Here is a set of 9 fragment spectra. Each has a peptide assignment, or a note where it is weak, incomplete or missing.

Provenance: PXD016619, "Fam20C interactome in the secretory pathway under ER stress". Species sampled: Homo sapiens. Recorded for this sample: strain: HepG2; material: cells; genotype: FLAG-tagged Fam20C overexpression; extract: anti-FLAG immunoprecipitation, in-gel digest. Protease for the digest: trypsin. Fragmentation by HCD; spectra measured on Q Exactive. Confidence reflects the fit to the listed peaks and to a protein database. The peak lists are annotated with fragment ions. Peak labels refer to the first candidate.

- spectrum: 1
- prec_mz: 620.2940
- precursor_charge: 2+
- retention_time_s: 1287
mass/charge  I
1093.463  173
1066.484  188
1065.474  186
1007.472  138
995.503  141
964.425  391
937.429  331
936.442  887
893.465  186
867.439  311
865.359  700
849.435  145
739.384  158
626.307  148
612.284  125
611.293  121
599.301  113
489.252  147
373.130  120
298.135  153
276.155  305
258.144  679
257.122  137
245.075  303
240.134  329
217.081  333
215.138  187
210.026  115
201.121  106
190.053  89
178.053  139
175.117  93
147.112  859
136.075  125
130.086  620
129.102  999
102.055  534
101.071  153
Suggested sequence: unassigned

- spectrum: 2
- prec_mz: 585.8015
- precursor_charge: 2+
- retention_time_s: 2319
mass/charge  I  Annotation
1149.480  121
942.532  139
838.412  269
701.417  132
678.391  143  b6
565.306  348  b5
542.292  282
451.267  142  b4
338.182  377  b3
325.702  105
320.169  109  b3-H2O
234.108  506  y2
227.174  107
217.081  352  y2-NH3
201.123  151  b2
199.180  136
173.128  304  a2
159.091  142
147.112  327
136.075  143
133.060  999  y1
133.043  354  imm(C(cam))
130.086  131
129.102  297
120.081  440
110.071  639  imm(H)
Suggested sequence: LSHLNLC(cam)VTN, firm
Modified residues: carbamidomethylation on C7
Bond coverage: 7 of 9
Organism: Homo sapiens
Order not fixed by the main ion series: L1-S2, C7-V8

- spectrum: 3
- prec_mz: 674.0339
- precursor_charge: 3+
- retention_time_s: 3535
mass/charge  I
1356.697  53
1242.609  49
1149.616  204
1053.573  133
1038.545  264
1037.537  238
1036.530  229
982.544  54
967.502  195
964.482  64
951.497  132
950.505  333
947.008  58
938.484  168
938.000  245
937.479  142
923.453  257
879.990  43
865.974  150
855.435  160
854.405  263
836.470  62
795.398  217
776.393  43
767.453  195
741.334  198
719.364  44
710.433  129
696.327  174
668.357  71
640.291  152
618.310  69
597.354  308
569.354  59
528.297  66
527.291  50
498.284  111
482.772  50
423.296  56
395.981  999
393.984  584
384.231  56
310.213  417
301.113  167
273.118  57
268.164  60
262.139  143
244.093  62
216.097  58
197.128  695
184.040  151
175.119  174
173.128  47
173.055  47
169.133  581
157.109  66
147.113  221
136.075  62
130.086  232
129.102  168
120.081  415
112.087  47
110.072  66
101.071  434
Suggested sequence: unidentified

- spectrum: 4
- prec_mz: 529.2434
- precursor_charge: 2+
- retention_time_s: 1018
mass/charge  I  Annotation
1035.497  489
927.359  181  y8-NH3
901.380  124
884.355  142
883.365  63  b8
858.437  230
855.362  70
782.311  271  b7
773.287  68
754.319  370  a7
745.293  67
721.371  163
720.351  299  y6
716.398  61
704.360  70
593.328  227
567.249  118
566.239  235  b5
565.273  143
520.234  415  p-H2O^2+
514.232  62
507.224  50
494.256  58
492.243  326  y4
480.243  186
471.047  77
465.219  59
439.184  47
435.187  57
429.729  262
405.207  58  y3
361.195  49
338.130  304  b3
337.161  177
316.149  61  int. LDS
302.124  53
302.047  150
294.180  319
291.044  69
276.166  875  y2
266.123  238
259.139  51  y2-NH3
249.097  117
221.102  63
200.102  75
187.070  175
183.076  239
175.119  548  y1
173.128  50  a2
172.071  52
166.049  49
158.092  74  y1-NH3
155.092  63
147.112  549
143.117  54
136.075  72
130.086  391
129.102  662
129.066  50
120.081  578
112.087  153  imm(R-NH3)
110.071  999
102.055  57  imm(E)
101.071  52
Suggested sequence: LSDLDSETR and a sodium ion in place of a proton (+21.982 Da), position not fixed by the fragments, good
Organism: Homo sapiens

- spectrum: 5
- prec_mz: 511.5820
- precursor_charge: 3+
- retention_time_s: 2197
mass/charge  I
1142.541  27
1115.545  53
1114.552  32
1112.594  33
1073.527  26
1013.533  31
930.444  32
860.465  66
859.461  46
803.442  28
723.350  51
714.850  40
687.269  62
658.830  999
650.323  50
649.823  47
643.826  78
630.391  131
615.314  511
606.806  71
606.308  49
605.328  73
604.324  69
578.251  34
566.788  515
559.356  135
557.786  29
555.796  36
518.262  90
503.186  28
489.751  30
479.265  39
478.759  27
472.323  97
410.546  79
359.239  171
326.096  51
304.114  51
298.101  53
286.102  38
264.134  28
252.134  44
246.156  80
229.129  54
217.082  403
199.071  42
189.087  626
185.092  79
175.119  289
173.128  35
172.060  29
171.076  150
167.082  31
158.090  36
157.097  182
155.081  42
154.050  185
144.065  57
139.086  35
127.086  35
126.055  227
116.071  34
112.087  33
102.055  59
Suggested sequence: unassigned

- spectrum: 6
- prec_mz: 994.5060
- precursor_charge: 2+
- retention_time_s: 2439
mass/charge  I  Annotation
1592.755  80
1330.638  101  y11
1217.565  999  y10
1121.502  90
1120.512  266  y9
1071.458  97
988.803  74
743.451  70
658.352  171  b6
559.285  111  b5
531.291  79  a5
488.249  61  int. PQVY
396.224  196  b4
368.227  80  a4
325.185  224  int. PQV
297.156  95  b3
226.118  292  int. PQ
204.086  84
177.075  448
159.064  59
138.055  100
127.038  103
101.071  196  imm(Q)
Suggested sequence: APQVYVLPP(ox)PEEEM(ox)TKK, speculative or APQVYVLPPP(ox)EEEM(ox)TKK, speculative
The fragments leave the site open.

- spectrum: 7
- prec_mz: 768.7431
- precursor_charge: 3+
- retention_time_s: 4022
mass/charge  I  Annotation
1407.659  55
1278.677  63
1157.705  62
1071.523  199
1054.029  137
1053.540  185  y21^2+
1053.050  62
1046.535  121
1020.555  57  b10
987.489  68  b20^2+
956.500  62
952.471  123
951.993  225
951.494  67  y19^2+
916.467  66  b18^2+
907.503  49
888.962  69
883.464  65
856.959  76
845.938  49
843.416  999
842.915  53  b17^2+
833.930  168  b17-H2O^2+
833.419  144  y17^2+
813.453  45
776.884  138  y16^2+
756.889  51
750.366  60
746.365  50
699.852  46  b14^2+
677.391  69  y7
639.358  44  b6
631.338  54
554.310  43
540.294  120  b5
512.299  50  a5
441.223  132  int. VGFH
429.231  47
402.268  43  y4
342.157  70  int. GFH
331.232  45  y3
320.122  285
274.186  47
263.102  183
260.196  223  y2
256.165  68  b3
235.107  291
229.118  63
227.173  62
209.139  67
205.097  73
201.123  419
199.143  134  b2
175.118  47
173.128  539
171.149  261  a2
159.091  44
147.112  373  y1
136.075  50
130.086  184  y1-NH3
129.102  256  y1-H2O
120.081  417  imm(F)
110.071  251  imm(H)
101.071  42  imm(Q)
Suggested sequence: VVGFHVLGPNAGEVTQGFAAALK with a sodium ion in place of a proton (+21.982 Da) (unlocalised), good
Organism: Homo sapiens

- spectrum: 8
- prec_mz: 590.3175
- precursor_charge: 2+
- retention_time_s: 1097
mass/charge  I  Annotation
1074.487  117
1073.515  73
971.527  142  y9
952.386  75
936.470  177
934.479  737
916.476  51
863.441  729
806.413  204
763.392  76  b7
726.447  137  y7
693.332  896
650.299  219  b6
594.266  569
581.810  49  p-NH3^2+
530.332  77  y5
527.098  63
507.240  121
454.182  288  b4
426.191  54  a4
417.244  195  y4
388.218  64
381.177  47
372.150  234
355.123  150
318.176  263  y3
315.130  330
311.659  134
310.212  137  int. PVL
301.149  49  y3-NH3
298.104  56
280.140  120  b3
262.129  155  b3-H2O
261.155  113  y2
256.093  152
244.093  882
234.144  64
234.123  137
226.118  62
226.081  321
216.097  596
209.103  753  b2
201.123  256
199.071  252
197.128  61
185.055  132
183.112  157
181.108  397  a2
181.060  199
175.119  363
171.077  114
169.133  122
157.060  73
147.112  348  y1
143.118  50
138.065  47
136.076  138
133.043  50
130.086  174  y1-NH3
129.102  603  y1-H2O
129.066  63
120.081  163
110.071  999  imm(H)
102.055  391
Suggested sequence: HAAC(pam)PVLVGNK, good
Modified residues: propionamide on C4
Bond coverage: 8 of 10
Organism: Homo sapiens
Order not fixed by the main ion series: H1-A2, P5-V6

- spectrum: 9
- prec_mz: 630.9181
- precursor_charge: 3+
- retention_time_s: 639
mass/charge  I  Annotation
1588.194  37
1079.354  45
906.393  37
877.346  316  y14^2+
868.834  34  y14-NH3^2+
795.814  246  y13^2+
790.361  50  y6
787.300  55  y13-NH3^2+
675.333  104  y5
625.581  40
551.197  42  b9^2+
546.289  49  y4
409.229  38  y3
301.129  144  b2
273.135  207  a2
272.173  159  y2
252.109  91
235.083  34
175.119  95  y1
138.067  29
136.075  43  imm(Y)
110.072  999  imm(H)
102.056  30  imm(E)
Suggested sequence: HYNGEAYEDDEHHPR with a sodium ion in place of a proton (+21.982 Da) (unlocalised), good
Organism: Homo sapiens